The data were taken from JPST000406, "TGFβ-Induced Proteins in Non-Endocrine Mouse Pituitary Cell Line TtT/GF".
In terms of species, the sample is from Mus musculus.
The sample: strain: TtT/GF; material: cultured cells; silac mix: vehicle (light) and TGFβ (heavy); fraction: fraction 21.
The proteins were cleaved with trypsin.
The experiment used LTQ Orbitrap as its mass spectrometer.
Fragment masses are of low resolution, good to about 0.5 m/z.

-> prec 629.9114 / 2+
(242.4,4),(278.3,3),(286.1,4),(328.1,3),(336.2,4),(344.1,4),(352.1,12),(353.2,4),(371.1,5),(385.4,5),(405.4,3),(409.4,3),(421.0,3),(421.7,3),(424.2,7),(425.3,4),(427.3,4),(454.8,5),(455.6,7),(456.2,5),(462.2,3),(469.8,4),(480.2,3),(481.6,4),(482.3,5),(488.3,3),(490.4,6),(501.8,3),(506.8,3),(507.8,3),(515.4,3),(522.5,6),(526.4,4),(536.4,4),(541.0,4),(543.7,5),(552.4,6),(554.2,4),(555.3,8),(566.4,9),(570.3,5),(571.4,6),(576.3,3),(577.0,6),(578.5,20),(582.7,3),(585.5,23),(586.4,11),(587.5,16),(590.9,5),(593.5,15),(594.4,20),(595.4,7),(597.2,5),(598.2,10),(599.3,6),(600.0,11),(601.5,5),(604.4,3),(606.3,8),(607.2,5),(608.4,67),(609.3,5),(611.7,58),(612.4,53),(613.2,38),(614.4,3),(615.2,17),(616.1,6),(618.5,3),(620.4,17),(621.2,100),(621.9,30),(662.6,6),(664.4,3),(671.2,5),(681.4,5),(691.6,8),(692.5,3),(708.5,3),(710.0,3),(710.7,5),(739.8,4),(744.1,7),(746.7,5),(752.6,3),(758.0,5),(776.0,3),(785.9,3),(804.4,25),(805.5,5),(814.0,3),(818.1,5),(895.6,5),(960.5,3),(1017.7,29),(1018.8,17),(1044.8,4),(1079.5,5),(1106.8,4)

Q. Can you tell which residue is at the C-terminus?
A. K = lysine.

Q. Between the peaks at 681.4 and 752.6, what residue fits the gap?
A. The residue matching the gap of 71.2 is alanine (A), residue mass 71.0.

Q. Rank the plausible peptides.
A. {"LQGGVLLAQILK[+6.0201]": "95%"}

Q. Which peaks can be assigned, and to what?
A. 427.3 is a5; 578.5 is y5; 621.2 is parent-H2O(2+); 621.9 is parent-NH3(2+); 681.4 is b7; 691.6 is y6; 692.5 is y6 M+1; 752.6 is b8; 804.4 is y7; 805.5 is y7 M+1; 1017.7 is y10; 1018.8 is y10 M+1; 1106.8 is b11

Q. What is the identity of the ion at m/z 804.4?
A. At m/z 804.4: y7, corresponding to the last 7 residues (LLAQILK), charge 1+.

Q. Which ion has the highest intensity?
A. Assignment for m/z 621.2: parent-H2O(2+), i.e. the whole peptide after loss of water.